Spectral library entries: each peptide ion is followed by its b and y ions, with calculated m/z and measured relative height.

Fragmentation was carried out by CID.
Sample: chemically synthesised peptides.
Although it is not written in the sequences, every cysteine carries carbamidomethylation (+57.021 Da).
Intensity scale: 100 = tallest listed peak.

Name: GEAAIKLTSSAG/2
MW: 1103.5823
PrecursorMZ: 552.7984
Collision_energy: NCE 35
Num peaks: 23
187.071 6 b2
234.108 3 y3
258.108 6 b3
321.140 25 y4
329.146 11 b4
392.732 1 b8 2+
422.188 21 y5
424.248 4 y9 2+
442.230 22 b5
459.766 6 y10 2+
479.764 6 b10 2+
515.282 100 b11 2+
524.288 2 y11 2+
535.272 14 y6
570.325 4 b6
663.367 32 y7
683.409 8 b7
776.451 19 y8
784.456 45 b8
847.488 8 y9
871.488 8 b9
918.525 8 y10
958.520 7 b10

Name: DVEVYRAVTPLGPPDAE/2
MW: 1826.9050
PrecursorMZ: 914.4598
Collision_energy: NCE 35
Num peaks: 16
528.230 10 y5
585.251 10 y6
742.891 1 y14 2+
762.378 5 b6
795.388 90 y8
833.415 3 b7
840.933 6 b16 2+
896.436 32 y9
932.484 60 b8
995.504 2 y10
1033.531 100 b9
1066.542 5 y11
1222.643 2 y12
1243.668 15 b11
1300.690 10 b12
1385.706 2 y13

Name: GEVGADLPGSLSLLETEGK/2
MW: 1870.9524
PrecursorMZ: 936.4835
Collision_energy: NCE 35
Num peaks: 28
343.161 2 b4
414.198 2 b5
434.225 3 y4
529.225 3 b6
563.267 5 y5
615.832 3 y12 2+
642.309 21 b7
672.374 2 y13 2+
676.351 6 y6
789.435 3 y7
793.917 3 y16 2+
796.384 1 b9
843.451 10 y17 2+
876.467 8 y8
883.416 2 b10
989.551 4 y9
996.500 3 b11
1076.583 3 y10
1083.532 1 b12
1133.605 4 y11
1196.616 3 b13
1230.658 100 y12
1309.700 3 b14
1343.742 11 y13
1438.742 3 b15
1458.769 7 y14
1586.827 2 y16
1668.833 1 b17

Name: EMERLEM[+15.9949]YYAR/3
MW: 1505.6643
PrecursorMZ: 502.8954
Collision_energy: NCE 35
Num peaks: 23
175.119 5 y1
205.113 3 y3 2+
246.156 41 y2
261.090 2 b2
286.645 14 y4 2+
360.163 60 y5 2+
390.133 5 b3
394.684 1 b6 2+
409.219 66 y3
424.684 20 y6 2+
468.202 3 b7 2+
481.226 17 y7 2+
546.234 10 b4
549.733 1 b8 2+
559.277 24 y8 2+
572.283 100 y4
623.798 18 y9 2+
631.265 2 b9 2+
659.318 2 b5
689.318 2 y10 2+
719.318 72 y5
788.361 2 b6
848.361 15 y6

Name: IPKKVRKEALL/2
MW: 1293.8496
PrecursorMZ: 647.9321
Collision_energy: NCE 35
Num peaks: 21
211.144 2 b2
245.186 1 y2
339.239 4 b3
425.803 2 b7 2+
445.266 1 y4
467.334 3 b4
478.816 3 y8 2+
490.324 3 b8 2+
525.843 41 b9 2+
542.864 34 y9 2+
566.402 6 b5
573.361 17 y5
582.385 80 b10 2+
591.390 100 y10 2+
722.504 2 b6
729.462 5 y6
828.530 11 y7
850.599 5 b7
956.625 15 y8
979.641 2 b8
1084.720 4 y9